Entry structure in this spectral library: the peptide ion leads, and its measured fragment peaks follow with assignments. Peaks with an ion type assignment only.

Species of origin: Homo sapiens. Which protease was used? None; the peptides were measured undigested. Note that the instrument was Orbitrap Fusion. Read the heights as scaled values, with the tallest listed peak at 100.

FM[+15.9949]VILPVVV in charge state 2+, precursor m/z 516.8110
<peaks>
120.081: 36 = F immonium
217.155: 36 = y2
295.113: 77 = b2
394.181: 81 = b3
507.265: 76 = b4
556.347: 28 = b5-CH4SO
592.353: 61 = a5
620.350: 100 = b5
816.476: 29 = b7
</peaks>
Probability: 99%

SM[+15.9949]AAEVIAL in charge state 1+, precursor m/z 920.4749
<peaks>
143.081: 10 = internal-AA
219.079: 27 = internal-M[+15.9949]A
235.075: 55 = b2
272.125: 14 = internal-AAE
300.154: 20 = internal-AEV
306.112: 100 = b3
349.153: 19 = a4
371.190: 27 = internal-AAEV
377.148: 56 = b4
488.181: 40 = b5-H2O
506.191: 82 = b5
541.259: 32 = b6-CH4SO
577.267: 26 = a6
587.246: 41 = b6-H2O
605.259: 54 = b6
</peaks>
Probability: 99%